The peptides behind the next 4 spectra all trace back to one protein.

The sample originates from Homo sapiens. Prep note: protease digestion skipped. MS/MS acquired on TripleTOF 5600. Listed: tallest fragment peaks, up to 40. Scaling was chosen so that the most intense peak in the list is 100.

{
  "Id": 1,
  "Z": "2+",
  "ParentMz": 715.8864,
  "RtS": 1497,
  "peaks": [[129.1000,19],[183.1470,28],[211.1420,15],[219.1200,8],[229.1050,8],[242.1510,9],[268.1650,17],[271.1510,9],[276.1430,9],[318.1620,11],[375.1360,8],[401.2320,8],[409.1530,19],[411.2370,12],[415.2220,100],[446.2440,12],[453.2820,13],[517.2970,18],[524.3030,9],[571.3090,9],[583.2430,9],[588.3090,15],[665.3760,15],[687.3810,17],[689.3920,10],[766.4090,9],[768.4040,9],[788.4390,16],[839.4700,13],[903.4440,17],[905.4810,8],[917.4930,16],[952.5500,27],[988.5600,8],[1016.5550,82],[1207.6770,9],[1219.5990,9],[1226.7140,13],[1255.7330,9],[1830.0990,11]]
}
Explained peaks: 318.1620 y(3) +LGE, 415.2220 y(4) +P, 276.1430 b(2) +M[+15.9949]K, 446.2440 b(4) +GI, 517.2970 b(5) +A, 588.3090 b(6) +A, 687.3810 b(7) +V, 788.4390 b(8) +T, 903.4440 b(9) +D, 1016.5550 b(10) +I, 1226.7140 b(12) +PL, 453.2820 b(5)-CH4SO, 571.3090 b(6)-NH3, 839.4700 b(9)-CH4SO, 952.5500 b(10)-CH4SO, 988.5600 a(10), 183.1470 internal IP-CO, 211.1420 internal IP, 242.1510 internal GIA, 268.1650 internal PLG
Peptide: M[+15.9949]KGIAAVTDIPLGE
Estimated probability: 0.99

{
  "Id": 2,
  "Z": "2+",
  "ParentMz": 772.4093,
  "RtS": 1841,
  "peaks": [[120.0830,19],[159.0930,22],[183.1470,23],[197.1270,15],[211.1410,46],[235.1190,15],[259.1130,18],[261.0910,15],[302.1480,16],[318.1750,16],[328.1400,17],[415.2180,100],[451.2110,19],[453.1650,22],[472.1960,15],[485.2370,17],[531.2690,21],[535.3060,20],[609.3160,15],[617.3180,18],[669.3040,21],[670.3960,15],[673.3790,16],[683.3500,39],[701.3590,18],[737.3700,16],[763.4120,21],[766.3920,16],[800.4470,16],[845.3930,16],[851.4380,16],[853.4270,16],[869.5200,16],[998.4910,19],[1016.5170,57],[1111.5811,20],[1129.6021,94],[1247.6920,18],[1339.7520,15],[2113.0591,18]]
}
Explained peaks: 318.1750 y(3) +LGE, 415.2180 y(4) +P, 261.0910 b(2) +EM, 701.3590 b(7), 800.4470 b(8) +V, 1016.5170 b(10) +TD, 1129.6021 b(11) +I, 1339.7520 b(13) +PL, 670.3960 b(13)++, 683.3500 b(7)-H2O, 998.4910 b(10)-H2O, 1111.5811 b(11)-H2O, 673.3790 a(7), 763.4120 precursor-H2O++
Peptide: EMKGIAAVTDIPLGE
Estimated probability: 0.99

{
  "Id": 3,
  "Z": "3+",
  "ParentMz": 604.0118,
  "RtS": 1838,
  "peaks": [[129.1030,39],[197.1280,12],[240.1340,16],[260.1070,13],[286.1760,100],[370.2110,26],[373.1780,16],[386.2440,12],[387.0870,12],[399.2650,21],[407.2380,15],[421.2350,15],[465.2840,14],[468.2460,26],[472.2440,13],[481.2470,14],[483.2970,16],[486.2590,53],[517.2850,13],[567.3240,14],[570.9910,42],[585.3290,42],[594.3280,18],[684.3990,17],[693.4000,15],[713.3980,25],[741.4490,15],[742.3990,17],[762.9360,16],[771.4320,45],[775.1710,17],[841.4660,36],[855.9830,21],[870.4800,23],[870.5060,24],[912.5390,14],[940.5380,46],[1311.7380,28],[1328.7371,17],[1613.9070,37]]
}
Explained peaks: 286.1760 y(3) +PGL, 399.2650 y(4) +L, 771.4320 y(7) +DEK, 870.5060 y(8) +V, 1613.9070 y(15), 855.9830 y(16)++ +P, 570.9910 y(16)+++, 197.1280 b(2) +VP, 713.3980 b(7), 841.4660 b(8) +Q, 421.2350 b(8)++, 940.5380 b(9) +V, 762.9360 b(14)++, 912.5390 a(9), 260.1070 internal MQ, 370.2110 internal PSGK, 373.1780 internal DEK, 386.2440 internal SGKI, 472.2440 internal VDEK, 483.2970 internal PSGKI, 486.2590 internal DEKL
Peptide: VPSGKIMQVVDEKLPGL
Estimated probability: 0.99

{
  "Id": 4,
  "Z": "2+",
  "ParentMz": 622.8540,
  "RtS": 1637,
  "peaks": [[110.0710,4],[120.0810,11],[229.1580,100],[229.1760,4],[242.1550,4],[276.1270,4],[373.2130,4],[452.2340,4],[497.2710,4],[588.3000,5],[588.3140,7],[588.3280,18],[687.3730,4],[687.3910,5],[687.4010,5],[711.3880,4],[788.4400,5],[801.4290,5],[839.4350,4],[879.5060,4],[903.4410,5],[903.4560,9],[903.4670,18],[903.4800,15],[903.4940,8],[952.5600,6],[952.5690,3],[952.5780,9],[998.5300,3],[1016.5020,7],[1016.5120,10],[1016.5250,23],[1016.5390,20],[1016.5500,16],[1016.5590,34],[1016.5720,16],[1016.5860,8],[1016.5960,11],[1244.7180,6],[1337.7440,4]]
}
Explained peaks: 229.1580 y(2) +PL, 276.1270 b(2) +M[+15.9949]K, 588.3140 b(6), 687.3910 b(7) +V, 788.4400 b(8) +T, 903.4560 b(9) +D, 452.2340 b(9)++, 1016.5390 b(10) +I, 998.5300 b(10)-H2O
Peptide: M[+15.9949]KGIAAVTDIPL
Estimated probability: 0.99

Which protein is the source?
Acid ceramidase (ASAH1, Q13510).

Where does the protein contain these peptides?
VPSGKIMQVVDEKLPGL (88-104), EMKGIAAVTDIPLGE (115-129), MKGIAAVTDIPL (116-127), MKGIAAVTDIPLGE (116-129).

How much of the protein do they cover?
32/395 residues (8%).